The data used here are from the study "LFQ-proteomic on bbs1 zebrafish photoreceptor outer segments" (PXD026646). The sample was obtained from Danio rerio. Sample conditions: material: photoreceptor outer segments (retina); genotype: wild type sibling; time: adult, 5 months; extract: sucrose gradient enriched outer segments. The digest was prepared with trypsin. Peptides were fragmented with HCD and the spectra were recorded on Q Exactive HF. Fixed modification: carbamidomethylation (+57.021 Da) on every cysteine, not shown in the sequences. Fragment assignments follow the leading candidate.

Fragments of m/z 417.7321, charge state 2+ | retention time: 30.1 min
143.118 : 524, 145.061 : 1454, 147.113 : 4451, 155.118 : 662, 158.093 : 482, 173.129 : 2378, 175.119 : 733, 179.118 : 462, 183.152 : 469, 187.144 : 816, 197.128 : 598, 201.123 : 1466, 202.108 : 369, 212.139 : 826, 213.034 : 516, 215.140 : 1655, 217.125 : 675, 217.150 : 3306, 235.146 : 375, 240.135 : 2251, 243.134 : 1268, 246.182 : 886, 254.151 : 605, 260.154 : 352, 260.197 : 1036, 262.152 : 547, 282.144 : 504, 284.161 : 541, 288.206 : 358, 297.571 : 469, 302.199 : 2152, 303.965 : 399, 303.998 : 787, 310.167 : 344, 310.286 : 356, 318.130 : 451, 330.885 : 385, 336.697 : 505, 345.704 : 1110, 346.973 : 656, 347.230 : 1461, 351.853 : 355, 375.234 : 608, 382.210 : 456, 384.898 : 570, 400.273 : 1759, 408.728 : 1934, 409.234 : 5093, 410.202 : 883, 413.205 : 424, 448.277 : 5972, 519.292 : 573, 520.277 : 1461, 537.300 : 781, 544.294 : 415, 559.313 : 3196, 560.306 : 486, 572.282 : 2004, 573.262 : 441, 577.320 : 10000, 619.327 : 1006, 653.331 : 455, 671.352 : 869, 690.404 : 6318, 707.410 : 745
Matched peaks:
- y1, 147.113
- y2, 260.197
- y3, 347.230
- y4, 448.277
- y5, 577.320
- y6, 690.404
- y6 2+, 345.704
- b2, 145.061
- y5-H2O, 559.313
- y6-H2O 2+, 336.697
- b3-H2O, 240.135
- precursor-H2O 2+, 408.728
- int(SL-CO), 173.129
- int(SL), 201.123
- int(LE-CO), 215.140
- int(LE), 243.134
- int(ETS), 318.130
Likeliest peptide: GSLETSLK [99%]
Modifications: none | Theoretical neutral mass: 833.4494 Da | Mass error: +0.2 ppm | Share of listed intensity explained: 54% | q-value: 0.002 | Neutral mass: 833.450 Da